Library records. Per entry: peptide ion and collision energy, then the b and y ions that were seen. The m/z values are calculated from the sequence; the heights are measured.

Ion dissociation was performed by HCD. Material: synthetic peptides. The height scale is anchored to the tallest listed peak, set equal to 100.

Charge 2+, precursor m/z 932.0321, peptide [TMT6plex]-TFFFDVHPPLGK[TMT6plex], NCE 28
m/z 740.487, intensity 100, ann y5
m/z 1123.577, intensity 40, ann b7
m/z 887.450, intensity 36, ann b5
m/z 986.518, intensity 21, ann b6
m/z 976.614, intensity 18, ann y7
m/z 877.546, intensity 14, ann y6
m/z 643.434, intensity 10, ann y4
m/z 433.297, intensity 7, ann y2
m/z 625.355, intensity 6, ann b3
m/z 478.286, intensity 5, ann b2
m/z 772.423, intensity 5, ann b4
m/z 331.218, intensity 4, ann b1
m/z 376.276, intensity 4, ann y1
m/z 1091.641, intensity 3, ann y8
m/z 1238.709, intensity 3, ann y9
m/z 546.381, intensity 2, ann y3
m/z 766.927, intensity 2, ann y11++
m/z 1220.630, intensity 2, ann b8
m/z 1385.778, intensity 2, ann y10
m/z 1532.846, intensity 2, ann y11
m/z 715.887, intensity 1, ann b10++
m/z 1430.767, intensity 1, ann b10

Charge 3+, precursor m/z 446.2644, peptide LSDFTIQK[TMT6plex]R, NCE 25
m/z 612.351, intensity 100, ann y8++
m/z 568.835, intensity 78, ann y7++
m/z 511.321, intensity 22, ann y6++
m/z 201.123, intensity 9, ann b2
m/z 437.787, intensity 9, ann y5++
m/z 175.119, intensity 5, ann y1
m/z 316.150, intensity 2, ann b3
m/z 387.263, intensity 2, ann y4++
m/z 330.721, intensity 1, ann y3++

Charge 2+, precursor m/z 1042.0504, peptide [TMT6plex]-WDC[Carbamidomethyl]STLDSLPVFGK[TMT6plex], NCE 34
m/z 776.487, intensity 100, ann y5
m/z 1107.498, intensity 48, ann b7
m/z 580.366, intensity 47, ann y3
m/z 433.297, intensity 39, ann y2
m/z 531.276, intensity 39, ann b2
m/z 976.603, intensity 38, ann y7
m/z 376.276, intensity 31, ann y1
m/z 1194.530, intensity 30, ann b8
m/z 1307.614, intensity 30, ann b9
m/z 416.250, intensity 22, ann b1
m/z 1091.630, intensity 12, ann y8
m/z 879.387, intensity 11, ann b5
m/z 992.471, intensity 10, ann b6
m/z 778.339, intensity 9, ann b4
m/z 1552.824, intensity 9, ann y12
m/z 691.307, intensity 8, ann b3
m/z 889.571, intensity 8, ann y6
m/z 1503.735, intensity 8, ann b11
m/z 1204.714, intensity 6, ann y9
m/z 1305.762, intensity 5, ann y10
m/z 679.434, intensity 4, ann y4
m/z 1650.803, intensity 4, ann b12

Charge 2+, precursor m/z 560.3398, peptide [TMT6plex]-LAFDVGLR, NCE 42
m/z 444.293, intensity 100, ann y4
m/z 676.387, intensity 66, ann b4
m/z 175.119, intensity 54, ann y1
m/z 343.254, intensity 24, ann b1
m/z 414.291, intensity 21, ann b2
m/z 832.477, intensity 18, ann b6
m/z 777.425, intensity 11, ann y7
m/z 561.360, intensity 10, ann b3
m/z 775.455, intensity 7, ann b5
m/z 345.224, intensity 6, ann y3
m/z 559.320, intensity 4, ann y5
m/z 288.203, intensity 3, ann y2
m/z 706.388, intensity 3, ann y6

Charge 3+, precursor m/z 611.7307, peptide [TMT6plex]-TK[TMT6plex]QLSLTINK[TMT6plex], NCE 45
m/z 508.829, intensity 100, ann b5++
m/z 490.319, intensity 90, ann y2
m/z 408.771, intensity 82, ann b3++
m/z 465.313, intensity 57, ann b4++
m/z 376.276, intensity 55, ann y1
m/z 509.329, intensity 41, ann y7++
m/z 704.450, intensity 40, ann y4
m/z 603.403, intensity 39, ann y3
m/z 565.371, intensity 28, ann b6++
m/z 344.742, intensity 27, ann b2++
m/z 816.534, intensity 27, ann b3
m/z 409.271, intensity 26, ann y5++
m/z 817.534, intensity 25, ann y5
m/z 331.218, intensity 21, ann b1
m/z 904.567, intensity 21, ann y6
m/z 615.895, intensity 20, ann b7++
m/z 1016.650, intensity 18, ann b5
m/z 1017.651, intensity 15, ann y7
m/z 929.618, intensity 14, ann b4
m/z 688.476, intensity 13, ann b2
m/z 1129.734, intensity 7, ann b6
m/z 1230.782, intensity 5, ann b7
m/z 729.458, intensity 4, ann b9++
m/z 1145.709, intensity 4, ann y8
m/z 751.987, intensity 2, ann y9++
m/z 1457.909, intensity 2, ann b9

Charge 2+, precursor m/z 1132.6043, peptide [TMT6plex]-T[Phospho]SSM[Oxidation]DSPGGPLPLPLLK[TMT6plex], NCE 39
m/z 699.497, intensity 100, ann y4
m/z 376.276, intensity 53, ann y1
m/z 909.633, intensity 49, ann y6
m/z 489.360, intensity 29, ann y2
m/z 1330.866, intensity 11, ann y11
m/z 411.184, intensity 10, ann b1
m/z 1119.770, intensity 6, ann y8
m/z 1176.792, intensity 6, ann y9
m/z 1417.898, intensity 6, ann y12
m/z 847.311, intensity 5, ann b5
m/z 812.581, intensity 4, ann y5
m/z 602.444, intensity 3, ann y3
m/z 665.937, intensity 3, ann y11++
m/z 934.343, intensity 3, ann b6
m/z 1233.813, intensity 3, ann y10
m/z 498.216, intensity 2, ann b2
m/z 1022.718, intensity 2, ann y7
m/z 585.248, intensity 1, ann b3
m/z 1145.438, intensity 1, ann b9

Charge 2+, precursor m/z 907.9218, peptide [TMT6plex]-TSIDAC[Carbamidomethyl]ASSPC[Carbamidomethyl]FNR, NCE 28
m/z 646.361, intensity 100, ann b4
m/z 1169.483, intensity 75, ann y10
m/z 1284.510, intensity 26, ann y11
m/z 531.334, intensity 23, ann b3
m/z 877.429, intensity 23, ann b6
m/z 1122.530, intensity 23, ann b9
m/z 331.218, intensity 22, ann b1
m/z 418.250, intensity 22, ann b2
m/z 693.314, intensity 21, ann y5
m/z 948.466, intensity 18, ann b7
m/z 717.398, intensity 17, ann b5
m/z 1035.498, intensity 16, ann b8
m/z 780.346, intensity 14, ann y6
m/z 867.378, intensity 13, ann y7
m/z 938.415, intensity 13, ann y8
m/z 1397.594, intensity 13, ann y12
m/z 1484.626, intensity 12, ann y13
m/z 175.119, intensity 11, ann y1
m/z 1098.446, intensity 10, ann y9

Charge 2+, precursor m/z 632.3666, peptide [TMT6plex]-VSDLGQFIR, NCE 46
m/z 531.298, intensity 100, ann b3
m/z 175.119, intensity 67, ann y1
m/z 733.436, intensity 60, ann y6
m/z 701.403, intensity 38, ann b5
m/z 829.462, intensity 31, ann b6
m/z 644.382, intensity 27, ann b4
m/z 329.239, intensity 20, ann b1
m/z 935.495, intensity 10, ann y8
m/z 416.271, intensity 9, ann b2
m/z 288.203, intensity 8, ann y2
m/z 435.271, intensity 7, ann y3
m/z 620.352, intensity 7, ann y5
m/z 563.330, intensity 4, ann y4
m/z 848.462, intensity 3, ann y7
m/z 976.530, intensity 3, ann b7

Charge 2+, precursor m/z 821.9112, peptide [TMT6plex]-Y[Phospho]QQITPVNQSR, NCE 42
m/z 729.317, intensity 100, ann b3
m/z 700.374, intensity 84, ann y6
m/z 473.200, intensity 81, ann b1
m/z 175.119, intensity 72, ann y1
m/z 601.258, intensity 54, ann b2
m/z 842.401, intensity 36, ann b4
m/z 801.421, intensity 34, ann y7
m/z 504.252, intensity 29, ann y4
m/z 262.151, intensity 28, ann y2
m/z 390.210, intensity 23, ann y3
m/z 914.505, intensity 22, ann y8
m/z 943.449, intensity 19, ann b5
m/z 1042.564, intensity 15, ann y9
m/z 1170.623, intensity 15, ann y10
m/z 603.321, intensity 6, ann y5
m/z 1139.570, intensity 4, ann b7
m/z 1253.613, intensity 2, ann b8
m/z 350.690, intensity 1, ann y6++
m/z 1040.502, intensity 1, ann b6

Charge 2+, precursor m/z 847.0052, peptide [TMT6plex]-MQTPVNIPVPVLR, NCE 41
m/z 489.269, intensity 100, ann b2
m/z 361.211, intensity 89, ann b1
m/z 590.317, intensity 77, ann b3
m/z 175.119, intensity 71, ann y1
m/z 900.481, intensity 69, ann b6
m/z 1103.693, intensity 58, ann y10
m/z 680.445, intensity 51, ann y6
m/z 484.324, intensity 42, ann y4
m/z 1013.565, intensity 26, ann b7
m/z 786.438, intensity 24, ann b5
m/z 907.572, intensity 14, ann y8
m/z 793.529, intensity 13, ann y7
m/z 1204.741, intensity 11, ann y11
m/z 1332.800, intensity 10, ann y12
m/z 288.203, intensity 9, ann y2
m/z 1006.641, intensity 5, ann y9
m/z 397.268, intensity 4, ann y7++
m/z 583.393, intensity 4, ann y5
m/z 1209.686, intensity 4, ann b9
m/z 387.271, intensity 3, ann y3
m/z 687.370, intensity 2, ann b4
m/z 1110.618, intensity 2, ann b8

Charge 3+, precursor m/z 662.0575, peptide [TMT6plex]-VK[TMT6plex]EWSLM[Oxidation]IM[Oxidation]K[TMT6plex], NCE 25
m/z 674.889, intensity 100, ann b7++
m/z 601.371, intensity 80, ann b6++
m/z 731.431, intensity 80, ann b8++
m/z 523.311, intensity 57, ann y2
m/z 408.273, intensity 51, ann b3++
m/z 544.829, intensity 51, ann b5++
m/z 636.395, intensity 45, ann y3
m/z 501.313, intensity 44, ann b4++
m/z 376.276, intensity 28, ann y1
m/z 783.431, intensity 24, ann y4
m/z 392.219, intensity 23, ann y4++
m/z 804.948, intensity 23, ann b9++
m/z 1169.626, intensity 16, ann y7
m/z 828.467, intensity 14, ann y9++
m/z 983.547, intensity 14, ann y6
m/z 1201.734, intensity 14, ann b6
m/z 448.761, intensity 13, ann y5++
m/z 896.515, intensity 13, ann y5
m/z 318.701, intensity 10, ann y3++
m/z 1001.618, intensity 10, ann b4

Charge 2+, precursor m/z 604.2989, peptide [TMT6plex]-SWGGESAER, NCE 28
m/z 175.119, intensity 100, ann y1
m/z 1033.479, intensity 64, ann b8
m/z 462.231, intensity 53, ann y4
m/z 746.367, intensity 52, ann b5
m/z 317.202, intensity 34, ann b1
m/z 904.436, intensity 24, ann b7
m/z 891.396, intensity 22, ann y8
m/z 705.316, intensity 18, ann y7
m/z 503.282, intensity 17, ann b2
m/z 833.399, intensity 15, ann b6
m/z 617.324, intensity 7, ann b4
m/z 560.303, intensity 6, ann b3
m/z 648.295, intensity 6, ann y6

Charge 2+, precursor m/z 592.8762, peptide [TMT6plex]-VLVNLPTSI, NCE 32
m/z 768.518, intensity 100, ann b5
m/z 655.434, intensity 90, ann b4
m/z 417.234, intensity 33, ann y4
m/z 219.134, intensity 22, ann y2
m/z 541.391, intensity 17, ann b3
m/z 442.323, intensity 13, ann b2
m/z 966.619, intensity 10, ann b7
m/z 132.102, intensity 5, ann y1
m/z 329.239, intensity 5, ann b1
m/z 320.182, intensity 4, ann y3
m/z 530.318, intensity 2, ann y5
m/z 1053.651, intensity 1, ann b8

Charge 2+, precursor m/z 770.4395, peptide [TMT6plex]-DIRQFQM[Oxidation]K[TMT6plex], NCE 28
m/z 598.345, intensity 100, ann y7++
m/z 345.197, intensity 16, ann b1
m/z 376.276, intensity 16, ann y1
m/z 614.382, intensity 8, ann b3
m/z 458.281, intensity 5, ann b2
m/z 651.370, intensity 5, ann y3
m/z 1017.568, intensity 5, ann b6
m/z 742.441, intensity 3, ann b4
m/z 889.509, intensity 3, ann b5
m/z 926.497, intensity 3, ann y5